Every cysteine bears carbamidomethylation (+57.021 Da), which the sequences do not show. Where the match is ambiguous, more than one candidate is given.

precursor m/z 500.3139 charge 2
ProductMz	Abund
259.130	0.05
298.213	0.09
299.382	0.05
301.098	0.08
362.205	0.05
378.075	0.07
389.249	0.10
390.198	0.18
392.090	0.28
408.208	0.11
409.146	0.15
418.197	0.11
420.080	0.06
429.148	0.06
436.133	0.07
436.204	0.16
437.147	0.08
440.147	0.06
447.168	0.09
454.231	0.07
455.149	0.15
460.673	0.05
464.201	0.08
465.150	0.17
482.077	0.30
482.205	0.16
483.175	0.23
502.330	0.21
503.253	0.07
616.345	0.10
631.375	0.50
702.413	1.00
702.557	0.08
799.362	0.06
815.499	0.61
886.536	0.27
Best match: LAIAEIITR, confident, 99%
Modified residues: none | Error: +0.8 ppm | Share of listed intensity explained: 46% | Bonds covered: 6 of 8 | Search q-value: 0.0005 | Neutral mass: 998.613 Da
Fragment matches:
b_3	298.213
y_3	389.249
y_4	502.330
y_5	631.375
y_6	702.413
y_7	815.499
y_8	886.536

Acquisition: The peptides come from proteins digested with trypsin. Instrument | Orbitrap Exploris 480.